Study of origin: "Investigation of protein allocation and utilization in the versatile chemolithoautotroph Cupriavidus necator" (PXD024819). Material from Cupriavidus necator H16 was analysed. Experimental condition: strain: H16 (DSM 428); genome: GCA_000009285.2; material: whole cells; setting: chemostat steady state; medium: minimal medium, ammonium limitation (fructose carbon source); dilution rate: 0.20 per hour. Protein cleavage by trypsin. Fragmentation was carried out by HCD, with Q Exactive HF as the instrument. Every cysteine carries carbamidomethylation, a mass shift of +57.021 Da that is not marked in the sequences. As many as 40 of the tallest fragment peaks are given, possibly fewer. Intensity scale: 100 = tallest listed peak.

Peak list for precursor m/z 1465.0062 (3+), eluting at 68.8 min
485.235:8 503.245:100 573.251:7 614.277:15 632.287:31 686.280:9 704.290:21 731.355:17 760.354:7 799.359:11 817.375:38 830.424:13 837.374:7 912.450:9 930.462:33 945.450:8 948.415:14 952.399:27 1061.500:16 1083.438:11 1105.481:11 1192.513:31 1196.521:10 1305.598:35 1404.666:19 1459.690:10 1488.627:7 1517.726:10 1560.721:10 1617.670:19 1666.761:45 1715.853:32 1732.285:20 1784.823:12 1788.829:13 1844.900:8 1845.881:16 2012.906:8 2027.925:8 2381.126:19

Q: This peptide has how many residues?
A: 40 residues in total.

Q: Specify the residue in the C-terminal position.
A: Residue: lysine (K).

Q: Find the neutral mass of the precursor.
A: 4391.997 Da, which is the difference m/z − 1.00728 multiplied by 3.

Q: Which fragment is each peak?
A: 503.25: y5, 632.29: y6, 731.36: y7, 830.42: y8, 945.45: y9, 1105.48: y10, 1192.51: y11, 1305.60: y12, 1404.67: y13, 1715.85: y16, 1844.90: y17, 2381.13: y21, 1459.69: y26^2, 1560.72: y28^2, 1666.76: y30^2, 1732.29: y31^2, 1788.83: y32^2, 573.25: b6, 704.29: b7, 817.38: b8, 930.46: b9, 1061.50: b10, 2012.91: b19, 485.24: y5-H2O, 614.28: y6-H2O, 686.28: b7-H2O, 799.36: b8-H2O, 912.45: b9-H2O

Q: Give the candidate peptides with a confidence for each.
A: {"GIEASDMLLMPDSN(+0.98)TAHIDPFYEEPTLVLSCDVVEPSDGK": "95%"}

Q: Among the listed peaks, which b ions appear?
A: b6, b7, b8, b9, b10 and b19.